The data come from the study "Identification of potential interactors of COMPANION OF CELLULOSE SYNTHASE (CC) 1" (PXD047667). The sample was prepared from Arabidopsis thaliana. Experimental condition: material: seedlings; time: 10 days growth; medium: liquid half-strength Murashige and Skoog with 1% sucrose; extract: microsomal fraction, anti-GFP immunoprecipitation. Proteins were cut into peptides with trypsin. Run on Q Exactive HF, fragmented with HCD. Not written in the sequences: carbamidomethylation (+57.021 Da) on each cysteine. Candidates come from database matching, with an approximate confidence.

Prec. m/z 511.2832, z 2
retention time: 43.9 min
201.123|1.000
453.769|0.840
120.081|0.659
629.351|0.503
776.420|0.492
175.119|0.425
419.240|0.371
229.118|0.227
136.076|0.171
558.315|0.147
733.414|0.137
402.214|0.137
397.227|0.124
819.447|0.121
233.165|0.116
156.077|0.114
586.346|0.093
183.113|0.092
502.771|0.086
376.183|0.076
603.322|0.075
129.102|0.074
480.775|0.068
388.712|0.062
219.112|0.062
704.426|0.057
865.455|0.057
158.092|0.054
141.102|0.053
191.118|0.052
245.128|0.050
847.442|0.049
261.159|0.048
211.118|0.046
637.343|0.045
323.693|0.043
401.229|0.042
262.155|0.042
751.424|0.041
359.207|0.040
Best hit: DLFARPFR
Certainty: almost certain
Modifications: none | Chemical formula: C48H72N14O11 | Monoisotopic mass: 1020.5505 Da | Precursor mass error: +1.3 ppm | Matched intensity: 84% | Backbone bonds with an ion: 5 of 7 | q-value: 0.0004 | Observed mass: 1020.552 Da | Residues the ladder does not order: A4-R5, P6-F7
Ion assignments: immonium F at 120.08, y1-NH3 at 158.09, y1 at 175.12, internal-FA-CO at 191.12, a2 at 201.12, internal-FA at 219.11, b2 at 229.12, internal-LF-CO at 233.17, internal-PF at 245.13, internal-LF at 261.16, y5^2 at 323.69, b3 at 376.18, y6-NH3^2 at 388.71, y6^2 at 397.23, y3-H2O at 401.23, y3-NH3 at 402.21, y3 at 419.24, y7^2 at 453.77, precursor-NH3^2 at 502.77, y4-NH3 at 558.32, b5 at 603.32, y5-NH3 at 629.35, y6-NH3 at 776.42, a7 at 819.45, b7 at 847.44